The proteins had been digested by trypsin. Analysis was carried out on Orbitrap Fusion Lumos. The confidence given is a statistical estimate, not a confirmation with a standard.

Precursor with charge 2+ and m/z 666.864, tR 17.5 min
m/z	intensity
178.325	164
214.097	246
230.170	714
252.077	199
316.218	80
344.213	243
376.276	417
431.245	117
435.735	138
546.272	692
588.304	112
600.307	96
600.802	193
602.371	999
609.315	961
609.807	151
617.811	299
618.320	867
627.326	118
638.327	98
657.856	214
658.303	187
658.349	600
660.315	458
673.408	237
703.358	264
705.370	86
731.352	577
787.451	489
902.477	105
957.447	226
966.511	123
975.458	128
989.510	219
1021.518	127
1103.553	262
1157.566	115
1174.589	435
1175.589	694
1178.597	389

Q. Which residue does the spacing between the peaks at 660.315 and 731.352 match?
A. A gap of 71.037 fits alanine (A), residue mass 71.037.

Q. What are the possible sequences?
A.
* (tmt)-NSDNAPEK(tmt): confident

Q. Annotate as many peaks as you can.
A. y1 376.276 | y3 602.371 | y4 673.408 | y5 787.451 | y6 902.477 | y7 989.510 | b1 344.213 | b2 431.245 | b3 546.272 | b4 660.315 | b5 731.352 | b7 957.447 | a1 316.218 | a5 703.358 | precursor-H2O++ 657.856 | precursor-NH3++ 658.349 | whole tag 230.170

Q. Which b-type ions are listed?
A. b1, b2, b3, b4, b5 and b7.

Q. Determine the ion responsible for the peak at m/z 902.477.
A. m/z 902.477 is assigned as y6, that is, the last 6 residues (DNAPEK), charge 1+.